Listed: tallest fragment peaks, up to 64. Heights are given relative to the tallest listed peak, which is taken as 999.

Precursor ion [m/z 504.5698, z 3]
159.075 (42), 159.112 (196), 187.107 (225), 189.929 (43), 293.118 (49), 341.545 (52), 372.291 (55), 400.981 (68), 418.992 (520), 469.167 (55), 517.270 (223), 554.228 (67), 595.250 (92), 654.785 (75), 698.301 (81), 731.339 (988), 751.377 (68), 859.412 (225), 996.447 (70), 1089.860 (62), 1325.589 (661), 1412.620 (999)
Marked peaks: 731.34: y7, 996.45: y9 +HQ, 1325.59: y13, 1412.62: y14 +S, 187.11: b2 +VS, 654.79: y13-NH3 2+, 698.30: y14-NH3 2+, 159.11: a2, 159.08: internal AS
Rank 1: VSGASNHQPNSNSGR 90%
Molecular formula: C58H94N24O24; Explained intensity: 68%; Bond coverage: 4 of 14; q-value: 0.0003; Taxon: Homo sapiens; Neutral mass: 1510.688 Da; Residues whose order the peaks leave open: G3-N6, H7-Q8, P9-R15

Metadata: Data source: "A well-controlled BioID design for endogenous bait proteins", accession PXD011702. The sample was sourced from Homo sapiens. HCT116 cells, doxorubicin 1 µM and biotin 50 µM for 24 h, RIPA lysis, streptavidin bead enrichment of biotinylated proteins, on-bead trypsin digestion, label-free LC-MS/MS on Q Exactive (HCD). Sample conditions: strain: HCT116; material: cells; treatment: doxorubicin and biotin; dose: doxorubicin 1 µM; biotin 50 µM; time: 24 h; medium: McCoy's 5A with dialyzed FBS; extract: streptavidin enrichment of biotinylated proteins. Enzymatic digestion was performed using trypsin. Analysis was carried out on Q Exactive. Fragments with a clear isotope pattern were recalculated as singly charged ions.